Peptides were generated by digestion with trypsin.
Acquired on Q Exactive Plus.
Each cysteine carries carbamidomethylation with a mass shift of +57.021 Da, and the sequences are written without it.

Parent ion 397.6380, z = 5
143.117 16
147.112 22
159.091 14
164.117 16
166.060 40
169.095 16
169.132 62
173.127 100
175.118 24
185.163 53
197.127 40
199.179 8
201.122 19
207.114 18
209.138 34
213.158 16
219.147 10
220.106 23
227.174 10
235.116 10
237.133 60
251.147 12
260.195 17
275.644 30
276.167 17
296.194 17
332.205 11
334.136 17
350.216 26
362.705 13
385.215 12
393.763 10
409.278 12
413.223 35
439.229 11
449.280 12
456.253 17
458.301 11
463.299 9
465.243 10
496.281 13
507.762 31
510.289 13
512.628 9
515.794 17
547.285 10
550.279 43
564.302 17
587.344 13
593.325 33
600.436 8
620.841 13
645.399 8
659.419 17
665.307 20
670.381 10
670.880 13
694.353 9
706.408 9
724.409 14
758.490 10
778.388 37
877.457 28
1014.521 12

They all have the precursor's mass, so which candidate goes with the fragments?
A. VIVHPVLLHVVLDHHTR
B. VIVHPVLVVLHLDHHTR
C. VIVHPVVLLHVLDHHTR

Answer: C
The b and y ions that match come to 16 for A, 15 for B and 19 for C.

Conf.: 99%
Fragment assignments: 185.163 [a2], 550.279 [y4], 778.388 [y6], 413.223 [y3], 507.762 [y8++], 275.644 [y4++], 877.457 [y7], 350.216 [internal-IVH], 175.118 [y1], 665.307 [y5], 207.114 [y3++], 564.302 [y9++], 276.167 [y2], 659.419 [internal-PVVLLH], 296.194 [internal-PVV], 213.158 [b2], 620.841 [y10++], 670.880 [y11++ M+1], 409.278 [internal-PVVL], 1014.521 [y8], 449.280 [b4], 439.229 [y7++], 670.381 [y11++], 465.243 [internal-HVLD], 463.299 [internal-VLLH], 512.628 [y13+++], 645.399 [b6]